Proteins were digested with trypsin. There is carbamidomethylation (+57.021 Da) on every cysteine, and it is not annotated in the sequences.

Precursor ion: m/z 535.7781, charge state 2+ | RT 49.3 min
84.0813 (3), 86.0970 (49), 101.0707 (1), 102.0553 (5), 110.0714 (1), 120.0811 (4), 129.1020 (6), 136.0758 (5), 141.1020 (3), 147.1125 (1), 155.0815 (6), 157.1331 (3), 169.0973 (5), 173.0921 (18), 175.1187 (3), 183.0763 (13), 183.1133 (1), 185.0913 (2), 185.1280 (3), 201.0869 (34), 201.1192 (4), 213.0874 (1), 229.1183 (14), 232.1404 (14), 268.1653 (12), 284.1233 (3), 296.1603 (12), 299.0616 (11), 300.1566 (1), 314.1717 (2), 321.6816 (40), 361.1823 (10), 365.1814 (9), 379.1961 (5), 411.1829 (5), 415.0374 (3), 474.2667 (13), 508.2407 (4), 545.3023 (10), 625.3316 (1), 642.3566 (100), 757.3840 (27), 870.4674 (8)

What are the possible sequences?
EAIDPALEGR (confidence 99%)

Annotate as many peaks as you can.
86.0970 L/I immonium, 102.0553 a1+, 141.1020 int. PA-CO, 157.1331 int. AI-CO, 169.0973 int. PA, 173.0921 a2+, 175.1187 y1+, 183.0763 b2-H2O+, 185.0913 int. DP-CO, 185.1280 int. AI, 201.0869 b2+, 213.0874 int. DP, 229.1183 int. ID, 232.1404 y2+, 284.1233 int. DPA, 296.1603 b3-H2O+, 300.1566 int. AID, 314.1717 b3+, 321.6816 y6++, 361.1823 y3+, 379.1961 y7++, 411.1829 b4-H2O+, 474.2667 y4+, 508.2407 b5-H2O+, 545.3023 y5+, 625.3316 y6-NH3+, 642.3566 y6+, 757.3840 y7+, 870.4674 y8+

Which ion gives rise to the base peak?
m/z 642.3566 is identified as y6+, representing the last 6 residues (PALEGR), charge 1+.

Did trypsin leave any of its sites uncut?
No missed sites.

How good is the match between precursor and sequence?
Taking 535.7775 as the calculated m/z, the error equals +1.2 ppm.